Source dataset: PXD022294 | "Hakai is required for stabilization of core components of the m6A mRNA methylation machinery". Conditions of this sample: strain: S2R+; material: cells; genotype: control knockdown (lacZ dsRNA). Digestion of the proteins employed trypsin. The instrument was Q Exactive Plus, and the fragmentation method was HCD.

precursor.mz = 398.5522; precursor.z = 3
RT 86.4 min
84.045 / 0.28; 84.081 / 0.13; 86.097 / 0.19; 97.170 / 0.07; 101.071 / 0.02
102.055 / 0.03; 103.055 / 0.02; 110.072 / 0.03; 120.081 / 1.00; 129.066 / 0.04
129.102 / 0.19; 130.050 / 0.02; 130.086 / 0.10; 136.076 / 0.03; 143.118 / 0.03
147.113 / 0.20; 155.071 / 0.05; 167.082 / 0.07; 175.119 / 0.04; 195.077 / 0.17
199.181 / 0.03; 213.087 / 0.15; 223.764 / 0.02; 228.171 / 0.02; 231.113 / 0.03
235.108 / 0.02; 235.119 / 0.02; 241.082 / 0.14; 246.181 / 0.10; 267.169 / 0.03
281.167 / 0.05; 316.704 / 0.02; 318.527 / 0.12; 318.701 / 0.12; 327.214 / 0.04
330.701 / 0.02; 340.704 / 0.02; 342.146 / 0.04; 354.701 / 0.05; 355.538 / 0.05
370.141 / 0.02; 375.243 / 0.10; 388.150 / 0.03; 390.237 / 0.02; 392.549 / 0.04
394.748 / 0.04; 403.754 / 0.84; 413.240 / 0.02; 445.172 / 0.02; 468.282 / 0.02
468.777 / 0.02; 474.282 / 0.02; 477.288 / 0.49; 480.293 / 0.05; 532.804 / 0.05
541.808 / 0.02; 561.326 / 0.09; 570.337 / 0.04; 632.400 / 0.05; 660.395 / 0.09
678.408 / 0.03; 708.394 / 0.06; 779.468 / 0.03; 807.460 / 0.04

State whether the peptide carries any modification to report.
Affirmative: cyclisation to pyroglutamate on the N-terminus.

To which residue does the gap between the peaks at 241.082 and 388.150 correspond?
Gap of 147.068 observed, consistent with residue mass 147.068 for phenylalanine (F).

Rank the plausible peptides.
[-17.0265]-QEFGIRPHVK (confidence 99%)

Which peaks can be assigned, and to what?
120.081 imm F
403.754 y(7)^2+
477.288 y(8)^2+
84.045 a(1)
147.113 y(1)
129.102 y(1)-18
86.097 imm L/I
213.087 a(2)
241.082 b(2)
84.081 imm K-17
318.701 y(5)^2+
318.527 y(8)^3+
246.181 y(2)
130.086 y(1)-17
375.243 y(6)^2+
480.293 y(4)
532.804 y(9)-18^2+
327.214 GIR internal
392.549 p-18^3+
102.055 imm E
388.150 b(3)
110.072 imm H
445.172 b(4)
235.119 PH internal
541.808 y(9)^2+
101.071 imm Q
474.282 FGIR internal
370.141 b(3)-18
468.777 y(8)-17^2+
228.171 y(2)-18